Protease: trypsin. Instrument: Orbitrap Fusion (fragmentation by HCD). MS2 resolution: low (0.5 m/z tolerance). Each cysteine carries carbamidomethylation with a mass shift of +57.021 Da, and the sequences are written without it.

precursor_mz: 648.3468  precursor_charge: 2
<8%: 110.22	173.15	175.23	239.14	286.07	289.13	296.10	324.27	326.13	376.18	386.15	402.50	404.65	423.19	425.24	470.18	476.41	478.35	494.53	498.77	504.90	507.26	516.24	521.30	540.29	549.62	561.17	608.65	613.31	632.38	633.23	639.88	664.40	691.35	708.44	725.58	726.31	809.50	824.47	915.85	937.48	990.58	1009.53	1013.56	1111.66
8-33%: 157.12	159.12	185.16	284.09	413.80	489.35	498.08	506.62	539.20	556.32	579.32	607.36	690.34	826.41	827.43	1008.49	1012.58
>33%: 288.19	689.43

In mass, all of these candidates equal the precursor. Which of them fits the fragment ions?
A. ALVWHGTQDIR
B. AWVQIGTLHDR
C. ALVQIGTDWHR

Answer: A
Tally of matched b and y ions: 19 for A, 5 for B and 11 for C.

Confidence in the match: 0.99
Peak annotations: 157.12 = a_2 or y_1-18 | 159.12 = Imm-W | 175.23 = y_1 | 185.16 = b_2 | 284.09 = b_3 | 288.19 = y_2 | 413.80 = y_7(2+) | 470.18 = b_4 | 506.62 = y_8(2+) | 556.32 = y_9(2+) | 579.32 = a_5 | 607.36 = b_5 | 632.38 = y_5 | 633.23 = y_5 iso1 | 664.40 = b_6 | 689.43 = y_6 | 690.34 = y_6 iso1 | 809.50 = y_7-17 | 826.41 = y_7 | 827.43 = y_7 iso1 | 990.58 = b_9-18 | 1008.49 = b_9 | 1009.53 = b_9 iso1 | 1012.58 = y_8 | 1013.56 = y_8 iso1 | 1111.66 = y_9